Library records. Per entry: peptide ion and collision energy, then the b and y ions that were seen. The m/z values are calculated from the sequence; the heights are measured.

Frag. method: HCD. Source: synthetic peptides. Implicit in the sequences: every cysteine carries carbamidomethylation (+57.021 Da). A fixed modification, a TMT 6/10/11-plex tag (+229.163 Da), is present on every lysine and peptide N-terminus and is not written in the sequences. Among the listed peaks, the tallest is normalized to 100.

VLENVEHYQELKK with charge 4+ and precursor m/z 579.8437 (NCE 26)
329.239, 3 "b1"
367.270, 3 "y2^2+"
376.276, 6 "y1"
423.812, 14 "y3^2+"
442.323, 3 "b2"
468.619, 55 "y7^3+"
488.334, 19 "y4^2+"
511.633, 9 "y8^3+"
525.793, 56 "b7^2+"
552.363, 68 "y5^2+"
571.365, 10 "b3"
582.670, 12 "y10^3+"
607.324, 19 "b8^2+"
633.895, 100 "y6^2+"
647.700, 3 "b12^3+"
663.379, 6 "y12^3+"
671.354, 8 "b9^2+"
685.408, 30 "b4"
702.424, 52 "y7^2+"
735.875, 8 "b10^2+"
766.945, 20 "y8^2+"
784.477, 19 "b5"
792.417, 3 "b11^2+"
913.519, 44 "b6"
1050.578, 3 "b7"

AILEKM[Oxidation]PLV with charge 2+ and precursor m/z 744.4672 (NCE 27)
301.207, 17 "b1"
414.291, 17 "b2"
580.859, 67 "b6^2+"
656.418, 17 "b4"
685.928, 100 "b8^2+"

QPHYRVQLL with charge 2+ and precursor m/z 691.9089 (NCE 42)
132.102, 5 "y1"
245.186, 4 "y2"
358.229, 100 "b1"
373.245, 1 "y3"
378.206, 9 "b4^2+"
455.282, 6 "b2"
456.256, 20 "b5^2+"
464.772, 4 "y7^2+"
472.313, 1 "y4"
505.790, 10 "b6^2+"
569.820, 12 "b7^2+"
592.340, 28 "b3"
626.362, 2 "b8^2+"
628.414, 10 "y5"
755.404, 9 "b4"
791.477, 14 "y6"
911.505, 3 "b5"
928.536, 7 "y7"
1025.589, 63 "y8"

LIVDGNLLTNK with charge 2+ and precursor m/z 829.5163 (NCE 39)
343.254, 100 "b1"
376.276, 33 "y1"
456.338, 65 "b2"
490.319, 28 "y2"
555.407, 23 "b3"
591.366, 38 "y3"
670.434, 54 "b4"
704.450, 19 "y4"
727.455, 7 "b5"
817.534, 8 "y5"
841.498, 26 "b6"
931.577, 4 "y6"
954.582, 15 "b7"
988.599, 25 "y7"
1067.666, 8 "b8"
1103.626, 11 "y8"
1168.714, 3 "b9"
1202.694, 11 "y9"
1282.757, 2 "b10"
1315.778, 7 "y10"

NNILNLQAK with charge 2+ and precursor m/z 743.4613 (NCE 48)
344.213, 51 "b1"
376.276, 29 "y1"
447.313, 25 "y2"
458.256, 100 "b2"
571.340, 43 "b3"
575.371, 12 "y3"
684.424, 23 "b4"
688.456, 8 "y4"
798.467, 26 "b5"
802.498, 4 "y5"
911.551, 7 "b6"
915.582, 3 "y6"
1039.610, 3 "b7"

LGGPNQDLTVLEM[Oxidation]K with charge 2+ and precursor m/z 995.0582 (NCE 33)
343.254, 71 "b1"
376.276, 58 "y1"
400.276, 39 "b2"
457.297, 52 "b3"
523.311, 19 "y2"
652.354, 19 "y3"
668.393, 19 "b5"
765.438, 19 "y4"
796.451, 23 "b6"
864.506, 6 "y5"
911.478, 100 "b7"
965.554, 16 "y6"
1024.562, 35 "b8"
1078.638, 13 "y7"
1125.610, 32 "b9"
1193.665, 3 "y8"
1224.679, 39 "b10"
1337.763, 29 "b11"
1466.805, 35 "b12"
1646.862, 3 "y13"

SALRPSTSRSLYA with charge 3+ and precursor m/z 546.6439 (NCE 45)
253.118, 27 "y2"
317.202, 32 "b1"
329.216, 27 "b4^2+"
377.742, 2 "b5^2+"
388.239, 100 "b2"
421.258, 5 "b6^2+"
471.782, 8 "b7^2+"
491.254, 5 "y9^2+"
501.323, 45 "b3"
515.298, 14 "b8^2+"
593.349, 5 "b9^2+"
625.846, 3 "y11^2+"
661.365, 3 "y12^2+"
696.367, 9 "y6"
797.415, 9 "y7"
884.447, 13 "y8"
981.500, 47 "y9"
1185.690, 3 "b9"

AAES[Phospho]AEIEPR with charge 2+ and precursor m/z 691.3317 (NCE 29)
175.119, 7 "y1"
272.172, 100 "y2"
301.207, 9 "b1"
372.244, 6 "b2"
401.214, 12 "y3"
501.287, 8 "b3"
514.298, 15 "y4"
643.341, 10 "y5"
668.285, 1 "b4"
714.378, 14 "y6"
868.365, 7 "b6"
881.376, 1 "y7"
981.449, 5 "b7"
1110.492, 15 "b8"

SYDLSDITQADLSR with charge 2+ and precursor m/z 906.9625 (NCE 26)
175.119, 20 "y1"
262.151, 6 "y2"
317.202, 23 "b1"
375.235, 86 "y3"
480.266, 12 "b2"
490.262, 7 "y4"
561.299, 7 "y5"
595.292, 100 "b3"
689.358, 5 "y6"
708.377, 18 "b4"
790.405, 13 "y7"
795.409, 10 "b5"
903.489, 58 "y8"
910.436, 65 "b6"
1018.516, 8 "y9"
1023.520, 20 "b7"
1105.548, 17 "y10"
1124.567, 9 "b8"
1218.632, 54 "y11"
1252.626, 7 "b9"
1323.663, 5 "b10"
1333.659, 9 "y12"
1438.690, 33 "b11"
1496.723, 10 "y13"
1551.774, 3 "b12"
1638.806, 5 "b13"